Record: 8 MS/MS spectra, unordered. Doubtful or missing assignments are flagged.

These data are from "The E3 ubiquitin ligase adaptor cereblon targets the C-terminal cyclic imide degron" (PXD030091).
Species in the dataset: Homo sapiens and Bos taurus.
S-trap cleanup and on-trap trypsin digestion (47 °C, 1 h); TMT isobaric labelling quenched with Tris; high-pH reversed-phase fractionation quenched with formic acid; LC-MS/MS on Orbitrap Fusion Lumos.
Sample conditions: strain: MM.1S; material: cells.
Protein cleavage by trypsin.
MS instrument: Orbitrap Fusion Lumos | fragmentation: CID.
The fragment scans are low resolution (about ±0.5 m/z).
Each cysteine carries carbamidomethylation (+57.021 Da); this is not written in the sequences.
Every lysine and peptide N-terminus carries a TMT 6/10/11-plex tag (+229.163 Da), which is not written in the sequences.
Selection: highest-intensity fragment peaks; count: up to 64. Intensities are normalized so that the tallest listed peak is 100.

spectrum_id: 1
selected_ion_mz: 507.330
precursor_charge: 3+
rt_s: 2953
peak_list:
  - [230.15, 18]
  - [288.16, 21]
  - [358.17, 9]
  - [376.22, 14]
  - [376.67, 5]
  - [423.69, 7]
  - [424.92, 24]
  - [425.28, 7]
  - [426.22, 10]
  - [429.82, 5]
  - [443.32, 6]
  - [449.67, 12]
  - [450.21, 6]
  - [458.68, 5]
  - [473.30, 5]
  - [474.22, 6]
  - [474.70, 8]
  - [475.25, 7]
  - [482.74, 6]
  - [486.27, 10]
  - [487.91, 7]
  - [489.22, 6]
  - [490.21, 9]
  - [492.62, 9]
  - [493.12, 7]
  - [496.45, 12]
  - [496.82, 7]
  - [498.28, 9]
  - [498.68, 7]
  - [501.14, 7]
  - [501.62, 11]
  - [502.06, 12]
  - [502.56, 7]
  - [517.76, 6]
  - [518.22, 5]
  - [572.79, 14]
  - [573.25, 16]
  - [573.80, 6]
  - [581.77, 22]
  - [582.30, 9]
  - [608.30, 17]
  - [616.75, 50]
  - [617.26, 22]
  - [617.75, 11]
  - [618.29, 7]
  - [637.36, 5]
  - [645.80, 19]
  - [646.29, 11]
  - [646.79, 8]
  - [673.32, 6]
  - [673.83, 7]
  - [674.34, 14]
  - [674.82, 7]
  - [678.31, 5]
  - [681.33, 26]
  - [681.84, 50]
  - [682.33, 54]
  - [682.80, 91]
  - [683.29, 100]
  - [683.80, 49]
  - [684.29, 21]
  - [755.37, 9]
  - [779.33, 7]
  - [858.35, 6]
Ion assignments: 358.17 b1; 376.22 y1; 474.22 y4++; 486.27 b2; 501.62 parent-H2O+++; 517.76 y5++; 572.79 b6++ or y6-H2O++; 573.25 b3; 581.77 y6++; 674.34 b4
Hits:
1) QQSTLKK	0.45
2) QQSTIKK	0.45
Leucine and isoleucine cannot be told apart here.

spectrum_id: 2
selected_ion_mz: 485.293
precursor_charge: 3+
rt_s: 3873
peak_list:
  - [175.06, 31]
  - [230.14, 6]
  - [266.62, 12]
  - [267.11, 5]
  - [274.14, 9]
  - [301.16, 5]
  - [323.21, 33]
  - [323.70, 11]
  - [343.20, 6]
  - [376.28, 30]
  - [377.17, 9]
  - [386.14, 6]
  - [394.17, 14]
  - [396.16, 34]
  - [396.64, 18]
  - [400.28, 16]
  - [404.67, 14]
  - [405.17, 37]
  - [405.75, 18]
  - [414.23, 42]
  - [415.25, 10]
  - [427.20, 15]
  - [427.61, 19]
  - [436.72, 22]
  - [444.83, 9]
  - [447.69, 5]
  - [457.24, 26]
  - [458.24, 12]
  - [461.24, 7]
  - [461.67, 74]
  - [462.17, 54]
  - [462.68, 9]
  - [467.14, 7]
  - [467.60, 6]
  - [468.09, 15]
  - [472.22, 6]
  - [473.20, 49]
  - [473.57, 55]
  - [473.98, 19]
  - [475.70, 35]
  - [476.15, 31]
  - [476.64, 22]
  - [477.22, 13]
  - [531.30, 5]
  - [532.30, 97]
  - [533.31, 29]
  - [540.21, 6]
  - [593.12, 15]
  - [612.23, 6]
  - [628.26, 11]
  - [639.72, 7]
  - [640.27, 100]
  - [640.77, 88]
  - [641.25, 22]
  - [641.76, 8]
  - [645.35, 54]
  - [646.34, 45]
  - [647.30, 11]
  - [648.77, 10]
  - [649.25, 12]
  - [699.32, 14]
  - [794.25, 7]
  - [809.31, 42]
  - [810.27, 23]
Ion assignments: 175.06 y1; 266.62 y2++; 323.21 y3++; 405.17 b4++; 461.24 y5++; 462.17 b5++; 532.30 y2; 640.27 b6++; 645.35 y3; 809.31 b4; 810.27 b4 isotope
Hits:
1) M(+15.99)REFIKR	0.90
Calculated monoisotopic mass: 1452.8641 Da

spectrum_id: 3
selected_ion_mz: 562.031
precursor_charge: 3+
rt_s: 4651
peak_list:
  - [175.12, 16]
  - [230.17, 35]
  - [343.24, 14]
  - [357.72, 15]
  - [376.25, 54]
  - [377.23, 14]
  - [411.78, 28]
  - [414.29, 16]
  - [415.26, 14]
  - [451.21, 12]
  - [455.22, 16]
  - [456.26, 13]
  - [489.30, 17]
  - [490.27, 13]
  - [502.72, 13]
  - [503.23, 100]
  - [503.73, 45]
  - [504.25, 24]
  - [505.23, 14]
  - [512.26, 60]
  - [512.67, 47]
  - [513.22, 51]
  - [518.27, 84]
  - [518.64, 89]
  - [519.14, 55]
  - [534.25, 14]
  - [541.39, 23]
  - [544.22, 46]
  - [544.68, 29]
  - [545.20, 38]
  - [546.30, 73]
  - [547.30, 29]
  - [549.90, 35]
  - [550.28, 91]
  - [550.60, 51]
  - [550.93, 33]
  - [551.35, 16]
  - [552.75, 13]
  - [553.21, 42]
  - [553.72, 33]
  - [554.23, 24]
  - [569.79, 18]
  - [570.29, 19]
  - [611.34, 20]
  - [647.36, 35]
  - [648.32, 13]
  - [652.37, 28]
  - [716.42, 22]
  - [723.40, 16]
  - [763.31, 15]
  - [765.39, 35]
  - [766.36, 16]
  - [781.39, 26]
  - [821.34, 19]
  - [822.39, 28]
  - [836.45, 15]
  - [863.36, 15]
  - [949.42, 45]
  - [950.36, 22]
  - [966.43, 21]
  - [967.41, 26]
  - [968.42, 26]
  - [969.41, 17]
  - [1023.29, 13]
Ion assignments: 343.24 b1; 411.78 b6++; 455.22 b7++; 489.30 y2; 546.30 y3; 547.30 y3 isotope; 553.21 b3; 570.29 b9++; 647.36 y4; 648.32 y4 isotope; 652.37 b4; 765.39 b5; 766.36 b5 isotope; 822.39 b6
Hits:
1) ILPVLGSQTGKI	0.90
Calculated monoisotopic mass: 1683.0700 Da

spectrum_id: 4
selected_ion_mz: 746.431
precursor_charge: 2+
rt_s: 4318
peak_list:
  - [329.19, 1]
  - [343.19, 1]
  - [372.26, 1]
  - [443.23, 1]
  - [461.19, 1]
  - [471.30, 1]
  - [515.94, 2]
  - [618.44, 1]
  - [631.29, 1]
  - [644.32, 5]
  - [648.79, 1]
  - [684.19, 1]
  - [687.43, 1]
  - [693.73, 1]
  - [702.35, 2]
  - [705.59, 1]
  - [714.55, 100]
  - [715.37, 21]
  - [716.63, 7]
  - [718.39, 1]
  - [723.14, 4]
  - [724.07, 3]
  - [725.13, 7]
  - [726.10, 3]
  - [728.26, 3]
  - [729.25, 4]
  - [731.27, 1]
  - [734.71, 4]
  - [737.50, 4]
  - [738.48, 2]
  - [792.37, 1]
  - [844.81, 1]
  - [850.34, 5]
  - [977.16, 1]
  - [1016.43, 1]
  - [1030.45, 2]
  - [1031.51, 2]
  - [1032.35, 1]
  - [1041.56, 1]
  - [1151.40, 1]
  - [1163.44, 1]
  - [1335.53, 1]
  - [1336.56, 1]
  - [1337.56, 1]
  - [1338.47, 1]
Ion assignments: 737.50 parent-H2O++
Hits:
1) AAVM(+15.99)ATLLFPGR	0.90
Calculated monoisotopic mass: 1490.8482 Da

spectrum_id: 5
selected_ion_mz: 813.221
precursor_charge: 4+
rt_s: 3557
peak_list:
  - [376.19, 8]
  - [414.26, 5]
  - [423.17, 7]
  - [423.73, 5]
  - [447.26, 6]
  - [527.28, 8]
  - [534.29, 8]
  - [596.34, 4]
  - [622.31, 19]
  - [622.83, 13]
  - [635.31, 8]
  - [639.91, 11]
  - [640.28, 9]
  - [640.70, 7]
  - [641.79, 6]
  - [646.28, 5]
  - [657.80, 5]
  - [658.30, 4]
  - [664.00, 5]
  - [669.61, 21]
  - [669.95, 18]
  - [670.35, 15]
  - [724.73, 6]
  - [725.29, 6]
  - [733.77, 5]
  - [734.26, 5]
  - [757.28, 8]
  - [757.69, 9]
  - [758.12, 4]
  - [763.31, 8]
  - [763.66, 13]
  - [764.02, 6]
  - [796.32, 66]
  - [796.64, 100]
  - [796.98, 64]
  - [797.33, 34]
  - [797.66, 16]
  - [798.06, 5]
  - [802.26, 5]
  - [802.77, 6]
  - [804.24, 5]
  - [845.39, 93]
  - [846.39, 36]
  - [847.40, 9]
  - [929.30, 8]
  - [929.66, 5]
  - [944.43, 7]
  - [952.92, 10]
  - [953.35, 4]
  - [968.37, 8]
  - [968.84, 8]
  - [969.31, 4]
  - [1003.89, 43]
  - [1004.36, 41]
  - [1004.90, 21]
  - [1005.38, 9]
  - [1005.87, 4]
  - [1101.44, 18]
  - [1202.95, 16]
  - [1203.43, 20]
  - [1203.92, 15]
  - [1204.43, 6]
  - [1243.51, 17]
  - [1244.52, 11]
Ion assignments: 376.19 y1; 447.26 y2; 534.29 y3; 622.31 y10++; 635.31 y4; 845.39 y6; 846.39 y6 isotope; 968.84 b17++; 1003.89 b18++; 1203.43 b22++; 1243.51 y10 or b23-NH3++
Hits:
1) GKGAPPAGTSPSPGTTLAPTTVPITSAK	0.90
Calculated monoisotopic mass: 3248.8589 Da

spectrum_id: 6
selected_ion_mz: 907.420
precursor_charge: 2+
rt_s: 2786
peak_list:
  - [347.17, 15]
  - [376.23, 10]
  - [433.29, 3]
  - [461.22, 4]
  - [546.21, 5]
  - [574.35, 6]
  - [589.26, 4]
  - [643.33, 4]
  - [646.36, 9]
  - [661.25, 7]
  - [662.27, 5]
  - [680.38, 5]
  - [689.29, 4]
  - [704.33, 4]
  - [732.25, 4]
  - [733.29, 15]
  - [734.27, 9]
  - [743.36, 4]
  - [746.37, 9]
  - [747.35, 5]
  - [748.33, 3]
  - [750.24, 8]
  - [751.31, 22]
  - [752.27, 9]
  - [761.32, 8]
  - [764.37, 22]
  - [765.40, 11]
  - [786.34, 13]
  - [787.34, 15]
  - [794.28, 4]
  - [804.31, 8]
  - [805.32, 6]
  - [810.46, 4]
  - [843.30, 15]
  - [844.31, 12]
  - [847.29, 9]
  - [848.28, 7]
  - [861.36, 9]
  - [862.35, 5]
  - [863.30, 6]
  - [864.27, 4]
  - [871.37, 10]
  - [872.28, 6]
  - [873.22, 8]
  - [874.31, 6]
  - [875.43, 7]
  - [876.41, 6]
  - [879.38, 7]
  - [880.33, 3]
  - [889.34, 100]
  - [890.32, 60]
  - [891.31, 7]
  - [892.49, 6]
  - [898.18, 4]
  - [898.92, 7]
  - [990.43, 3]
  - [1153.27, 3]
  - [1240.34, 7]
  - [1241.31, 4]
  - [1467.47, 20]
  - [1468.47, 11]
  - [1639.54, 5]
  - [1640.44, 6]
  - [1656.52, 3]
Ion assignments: 347.17 y3; 376.23 a2; 433.29 a3; 461.22 b3; 546.21 a4; 574.35 b4; 643.33 b5-H2O; 661.25 b5; 990.43 b8; 1467.47 b13; 1468.47 b13 isotope; 1639.54 b15; 1640.44 b15 isotope
Hits:
1) SSGISSQNSSTSDGDR	0.90
Calculated monoisotopic mass: 1812.8289 Da

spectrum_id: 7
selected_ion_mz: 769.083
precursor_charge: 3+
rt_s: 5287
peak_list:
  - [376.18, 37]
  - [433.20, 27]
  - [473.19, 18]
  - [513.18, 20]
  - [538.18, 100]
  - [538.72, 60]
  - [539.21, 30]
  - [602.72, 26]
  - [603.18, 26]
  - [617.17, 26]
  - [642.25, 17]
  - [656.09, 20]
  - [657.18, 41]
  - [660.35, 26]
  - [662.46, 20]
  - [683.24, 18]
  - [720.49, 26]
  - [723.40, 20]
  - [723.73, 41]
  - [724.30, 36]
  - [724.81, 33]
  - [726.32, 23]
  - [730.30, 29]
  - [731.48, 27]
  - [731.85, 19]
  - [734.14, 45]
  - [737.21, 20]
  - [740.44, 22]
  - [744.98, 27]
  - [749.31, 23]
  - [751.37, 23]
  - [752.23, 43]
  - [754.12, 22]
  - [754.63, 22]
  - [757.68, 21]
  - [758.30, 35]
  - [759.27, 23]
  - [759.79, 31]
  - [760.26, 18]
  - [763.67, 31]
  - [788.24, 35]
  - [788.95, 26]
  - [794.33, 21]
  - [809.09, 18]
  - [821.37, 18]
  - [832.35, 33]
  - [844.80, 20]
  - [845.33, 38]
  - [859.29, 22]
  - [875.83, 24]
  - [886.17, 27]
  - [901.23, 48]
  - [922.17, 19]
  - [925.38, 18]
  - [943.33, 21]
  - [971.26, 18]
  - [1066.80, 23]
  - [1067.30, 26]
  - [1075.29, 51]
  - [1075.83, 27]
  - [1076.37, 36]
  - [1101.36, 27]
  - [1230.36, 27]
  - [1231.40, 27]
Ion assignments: 473.19 b2-H2O; 538.18 b7++; 602.72 b8++; 617.17 y5; 723.73 b10++; 730.30 y6; 788.24 b11++; 845.33 b12++; 859.29 y7; 901.23 b13++; 1075.29 b7; 1101.36 y9; 1230.36 y10
Hits:
1) NFSLRLDELEELLTNNR	0.90
Calculated monoisotopic mass: 2304.2277 Da

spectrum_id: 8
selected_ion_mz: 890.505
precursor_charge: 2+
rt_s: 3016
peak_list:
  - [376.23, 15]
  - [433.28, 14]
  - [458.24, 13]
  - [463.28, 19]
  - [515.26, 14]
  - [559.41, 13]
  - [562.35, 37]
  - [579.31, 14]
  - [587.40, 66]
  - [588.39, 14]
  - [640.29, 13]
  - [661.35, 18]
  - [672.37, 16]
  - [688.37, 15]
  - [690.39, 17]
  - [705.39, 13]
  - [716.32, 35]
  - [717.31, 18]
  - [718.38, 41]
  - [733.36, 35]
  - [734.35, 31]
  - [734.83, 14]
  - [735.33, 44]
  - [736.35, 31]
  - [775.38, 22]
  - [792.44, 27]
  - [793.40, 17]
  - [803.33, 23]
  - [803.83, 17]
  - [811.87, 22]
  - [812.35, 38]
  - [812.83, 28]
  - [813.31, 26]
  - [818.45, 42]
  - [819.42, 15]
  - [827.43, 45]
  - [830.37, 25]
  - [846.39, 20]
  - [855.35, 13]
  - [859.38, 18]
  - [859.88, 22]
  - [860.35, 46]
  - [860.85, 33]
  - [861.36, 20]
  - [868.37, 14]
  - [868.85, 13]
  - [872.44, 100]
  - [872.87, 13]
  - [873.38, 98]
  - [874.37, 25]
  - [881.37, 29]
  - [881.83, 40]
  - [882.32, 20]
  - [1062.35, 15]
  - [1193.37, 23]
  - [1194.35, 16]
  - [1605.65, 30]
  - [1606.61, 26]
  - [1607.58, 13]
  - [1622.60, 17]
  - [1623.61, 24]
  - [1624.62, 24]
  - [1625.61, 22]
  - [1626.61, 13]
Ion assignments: 559.41 a1; 587.40 b1; 588.39 b1 isotope; 640.29 y5; 690.39 a2; 718.38 b2; 775.38 b3; 872.44 b4-H2O; 881.83 parent-H2O++; 1062.35 y9; 1193.37 y10; 1194.35 y10 isotope; 1605.65 b10; 1606.61 b10 isotope
Hits:
1) KMGDHLTNLHR	0.95
Calculated monoisotopic mass: 1778.9980 Da